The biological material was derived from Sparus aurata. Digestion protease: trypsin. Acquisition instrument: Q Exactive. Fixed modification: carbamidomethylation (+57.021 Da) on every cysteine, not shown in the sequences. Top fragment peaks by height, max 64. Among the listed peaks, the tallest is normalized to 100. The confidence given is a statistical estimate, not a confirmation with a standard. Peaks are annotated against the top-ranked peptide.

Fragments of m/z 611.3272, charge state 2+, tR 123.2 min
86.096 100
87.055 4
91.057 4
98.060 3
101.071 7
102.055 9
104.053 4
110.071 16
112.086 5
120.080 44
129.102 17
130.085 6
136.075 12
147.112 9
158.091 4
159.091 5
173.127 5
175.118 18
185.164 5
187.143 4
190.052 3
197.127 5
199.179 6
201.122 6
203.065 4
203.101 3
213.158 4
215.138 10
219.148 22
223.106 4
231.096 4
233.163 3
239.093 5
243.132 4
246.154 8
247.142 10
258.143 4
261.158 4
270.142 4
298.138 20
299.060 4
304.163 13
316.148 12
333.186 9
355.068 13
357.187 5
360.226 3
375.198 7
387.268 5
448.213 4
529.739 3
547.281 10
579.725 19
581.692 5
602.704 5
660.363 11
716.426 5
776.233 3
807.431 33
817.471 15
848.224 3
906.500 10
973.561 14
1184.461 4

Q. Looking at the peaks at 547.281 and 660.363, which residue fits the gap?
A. The residue mass of leucine or isoleucine (L/I) is 113.084, which matches the gap of 113.082.

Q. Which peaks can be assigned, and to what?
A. imm(L/I) (86.096) | imm(F) (120.080) | y7 (807.431) | int(VF-CO) (219.148) | b3-H2O (298.138) | y1 (175.118) | b3 (316.148) | y6 (660.363) | y8 (906.500) | y5 (547.281) | int(VF) (247.142) | y3 (333.186) | int(SL) (201.122) | int(SL-CO) (173.127) | int(LV-CO) (185.164) | imm(R-NH3) (112.086) | y4 (448.213) | int(LV) (213.158) | b2 (203.065) | y1-NH3 (158.091) | int(FL) (261.158) | int(FL-CO) (233.163) | int(LVF) (360.226)

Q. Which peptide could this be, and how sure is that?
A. DSLVFLVDASR
Certainty: very high, 99%

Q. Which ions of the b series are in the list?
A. b2 and b3.